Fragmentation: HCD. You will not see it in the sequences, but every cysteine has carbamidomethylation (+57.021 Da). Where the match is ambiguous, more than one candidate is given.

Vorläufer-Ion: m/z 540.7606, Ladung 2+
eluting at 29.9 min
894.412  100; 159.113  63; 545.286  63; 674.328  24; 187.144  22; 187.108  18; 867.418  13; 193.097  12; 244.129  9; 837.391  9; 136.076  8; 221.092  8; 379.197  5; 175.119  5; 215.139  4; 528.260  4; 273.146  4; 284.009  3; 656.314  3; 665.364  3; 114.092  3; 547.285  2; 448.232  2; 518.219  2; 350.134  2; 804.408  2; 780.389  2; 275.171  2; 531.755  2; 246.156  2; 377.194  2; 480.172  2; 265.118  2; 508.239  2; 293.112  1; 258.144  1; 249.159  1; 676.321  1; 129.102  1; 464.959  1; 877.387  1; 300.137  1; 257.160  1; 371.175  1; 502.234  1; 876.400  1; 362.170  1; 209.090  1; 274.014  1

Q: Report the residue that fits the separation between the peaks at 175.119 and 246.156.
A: The two peaks differ by 71.037; this matches alanine (A), residue mass 71.037.

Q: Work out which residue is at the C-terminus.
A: R (arginine).

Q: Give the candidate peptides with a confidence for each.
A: SVGYEPAMAR
Probability: 0.99
Alternatives: none found

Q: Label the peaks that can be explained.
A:
  136.076 imm. Y
  159.113 a2
  175.119 y1
  187.108 b2
  193.097 int. GY-CO
  221.092 int. GY
  244.129 b3
  246.156 y2
  265.118 int. YE-CO
  273.146 y5²⁺
  293.112 int. YE
  300.137 int. PAM
  350.134 int. GYE
  371.175 int. PAMA
  377.194 y3
  448.232 y4
  518.219 b5-H2O
  528.260 y5-NH3
  531.755 prec-H2O²⁺
  545.286 y5
  656.314 y6-H2O
  674.328 y6
  837.391 y7
  876.400 y8-H2O
  877.387 y8-NH3
  894.412 y8

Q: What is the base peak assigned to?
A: The signal at m/z 894.412 corresponds to y8, namely the last 8 residues (GYEPAMAR), charge 1+.

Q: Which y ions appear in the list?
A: y1, y2, y3, y4, y5, y6, y7 and y8.

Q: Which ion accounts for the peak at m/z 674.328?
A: m/z 674.328 corresponds to y6, i.e. the last 6 residues (EPAMAR), charge 1+.

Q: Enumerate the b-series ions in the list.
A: b2 and b3.